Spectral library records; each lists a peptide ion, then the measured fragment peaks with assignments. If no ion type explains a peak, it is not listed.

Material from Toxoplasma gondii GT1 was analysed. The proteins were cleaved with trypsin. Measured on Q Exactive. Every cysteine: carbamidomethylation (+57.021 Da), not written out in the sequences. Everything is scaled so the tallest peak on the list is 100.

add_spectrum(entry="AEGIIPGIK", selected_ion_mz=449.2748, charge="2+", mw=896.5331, peaks=[(70.066, 2, "immonium P"), (84.045, 3, "immonium E-18"), (86.097, 22, "immonium L/I"), (102.055, 20, "immonium E"), (129.103, 3, "y_1-18"), (130.087, 1, "y_1-17"), (143.118, 6, "int GI-28"), (147.113, 4, "y_1"), (155.082, 24, "int PG"), (171.112, 2, "int GI"), (173.092, 69, "a_2"), (201.087, 34, "b_2"), (240.098, 1, "b_3-18"), (258.109, 10, "b_3"), (260.197, 5, "y_2"), (268.166, 10, "int IPG"), (284.197, 2, "int GII"), (317.218, 4, "y_3"), (343.198, 6, "a_4"), (371.195, 3, "b_4"), (381.249, 2, "int GIIP"), (396.260, 3, "y_4-18"), (414.271, 100, "y_4"), (527.355, 19, "y_5"), (640.438, 2, "y_6"), (697.460, 31, "y_7")])
Match confidence: firm

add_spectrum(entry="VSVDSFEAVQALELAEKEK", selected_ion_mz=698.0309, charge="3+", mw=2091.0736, peaks=[(159.112, 87, "a_2"), (169.097, 14, "b_2-18"), (187.107, 79, "b_2"), (201.086, 13, "int EA"), (207.113, 22, "int SF-28"), (215.102, 15, "int VD"), (235.107, 20, "int SF"), (258.145, 18, "y_2-18"), (268.165, 26, "b_3-18"), (276.155, 14, "y_2"), (277.117, 26, "int FE"), (299.170, 15, "int AVQ"), (302.134, 24, "int SVD"), (348.154, 28, "int FEA"), (364.149, 15, "int SFE"), (404.248, 36, "y_3"), (435.186, 23, "int SFEA"), (479.174, 17, "int DSFE"), (533.295, 30, "y_4"), (571.307, 14, "y_10-17(2+)"), (604.333, 45, "y_5"), (664.868, 12, "y_12(2+)"), (665.375, 12, "y_12(2+) isotope"), (717.413, 51, "y_6"), (729.392, 18, "y_13(2+)"), (802.925, 18, "y_14(2+)"), (817.375, 14, "b_8-18"), (828.430, 16, "y_7-18"), (846.451, 84, "y_7"), (903.954, 32, "y_16(2+)"), (953.484, 16, "y_17(2+)"), (959.539, 65, "y_8"), (997.003, 16, "y_18(2+)"), (1030.576, 100, "y_9"), (1140.621, 17, "y_10-18"), (1141.610, 53, "y_10-17"), (1158.632, 99, "y_10"), (1257.703, 61, "y_11"), (1328.737, 55, "y_12"), (1457.777, 35, "y_13")])
Match confidence: firm

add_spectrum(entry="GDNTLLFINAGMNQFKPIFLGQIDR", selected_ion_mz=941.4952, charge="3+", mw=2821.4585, peaks=[(216.098, 6, "int NT"), (228.133, 4, "int IN"), (233.164, 7, "int LF-28"), (243.109, 7, "int NQ"), (261.159, 8, "int LF"), (311.171, 5, "int NTL-18"), (329.182, 6, "int NTL"), (370.135, 18, "b_4-18"), (375.202, 5, "int FIN"), (388.146, 18, "b_4"), (446.242, 4, "int FINA"), (473.234, 8, "a_5"), (483.219, 18, "b_5-18"), (484.206, 9, "b_5-17"), (501.225, 10, "b_5"), (588.308, 17, "y_5"), (596.305, 10, "b_6-18"), (597.287, 9, "b_6-17"), (614.311, 6, "b_6"), (701.395, 11, "y_6"), (743.372, 4, "b_7-18"), (744.353, 9, "b_7-17"), (788.427, 5, "y_13(2+)"), (848.464, 17, "y_7"), (882.462, 13, "y_15(2+)"), (917.983, 15, "y_16(2+)"), (961.544, 4, "y_8"), (975.004, 27, "y_17(2+)"), (1023.029, 5, "y_18-17(2+)"), (1031.550, 25, "y_18(2+)"), (1058.599, 100, "y_9"), (1096.565, 6, "y_19-17(2+)"), (1105.085, 47, "y_19(2+)"), (1153.113, 4, "y_20-17(2+)"), (1161.631, 34, "y_20(2+)"), (1186.693, 18, "y_10"), (1218.155, 7, "y_21(2+)"), (1333.762, 15, "y_11"), (1461.806, 7, "y_12"), (1575.852, 10, "y_13"), (1763.925, 8, "y_15")])
Match confidence: firm

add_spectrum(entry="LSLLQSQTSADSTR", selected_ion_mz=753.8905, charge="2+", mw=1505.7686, peaks=[(173.128, 15, "a_2"), (175.119, 42, "y_1"), (201.123, 28, "b_2"), (296.197, 69, "b_3-18"), (314.208, 27, "b_3"), (363.201, 22, "y_3"), (549.262, 10, "y_5"), (636.297, 25, "y_6"), (737.344, 45, "y_7"), (848.382, 12, "y_8-17"), (865.403, 28, "y_8"), (952.434, 100, "y_9"), (1063.473, 31, "y_10-17"), (1080.494, 71, "y_10"), (1193.572, 32, "y_11")])
Match confidence: firm

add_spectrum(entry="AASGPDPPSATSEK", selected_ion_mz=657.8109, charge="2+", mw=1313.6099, peaks=[(102.055, 13, "immonium E"), (115.086, 8, "a_2"), (129.102, 31, "y_1-18"), (130.086, 7, "y_1-17"), (143.081, 14, "b_2"), (147.113, 8, "y_1"), (269.124, 7, "b_4-18"), (270.107, 17, "int GPD"), (357.139, 12, "int SGPD"), (408.709, 33, "y_8(2+)"), (514.752, 7, "y_10(2+)"), (543.250, 6, "y_11(2+)"), (719.350, 15, "y_7"), (816.411, 100, "y_8"), (931.434, 9, "y_9"), (1028.487, 10, "y_10"), (1085.499, 8, "y_11")])
Match confidence: firm